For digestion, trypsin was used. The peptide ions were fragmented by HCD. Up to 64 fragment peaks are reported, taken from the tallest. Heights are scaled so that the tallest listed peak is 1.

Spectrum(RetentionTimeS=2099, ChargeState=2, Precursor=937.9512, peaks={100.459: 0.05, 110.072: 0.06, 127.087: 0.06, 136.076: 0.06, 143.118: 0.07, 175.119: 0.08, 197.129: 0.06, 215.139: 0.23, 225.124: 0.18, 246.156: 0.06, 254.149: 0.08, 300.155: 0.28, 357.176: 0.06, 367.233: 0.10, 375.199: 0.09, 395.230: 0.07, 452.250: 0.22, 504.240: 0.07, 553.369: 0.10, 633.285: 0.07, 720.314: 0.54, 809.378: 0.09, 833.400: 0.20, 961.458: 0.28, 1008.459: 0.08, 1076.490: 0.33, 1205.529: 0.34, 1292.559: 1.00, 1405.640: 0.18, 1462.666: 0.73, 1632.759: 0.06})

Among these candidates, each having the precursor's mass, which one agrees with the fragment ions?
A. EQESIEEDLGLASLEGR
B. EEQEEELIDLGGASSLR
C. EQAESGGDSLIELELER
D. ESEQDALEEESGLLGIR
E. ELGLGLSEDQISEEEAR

E
The matched b and y ions number 1 for A, 1 for B, 1 for C, 1 for D and 15 for E.

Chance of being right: 0.99
What each peak is:
m/z 1292.559: y11
m/z 1462.666: y13
m/z 720.314: y6
m/z 1205.529: y10
m/z 1076.490: y9
m/z 300.155: b3
m/z 961.458: y8
m/z 215.139: a2
m/z 452.250: b5-H2O
m/z 833.400: y7
m/z 1405.640: y12
m/z 225.124: b2-H2O
m/z 375.199: y3
m/z 175.119: y1
m/z 633.285: y5
m/z 395.230: b4-H2O
m/z 504.240: y4
m/z 246.156: y2
m/z 1632.759: y15
m/z 357.176: internal DQI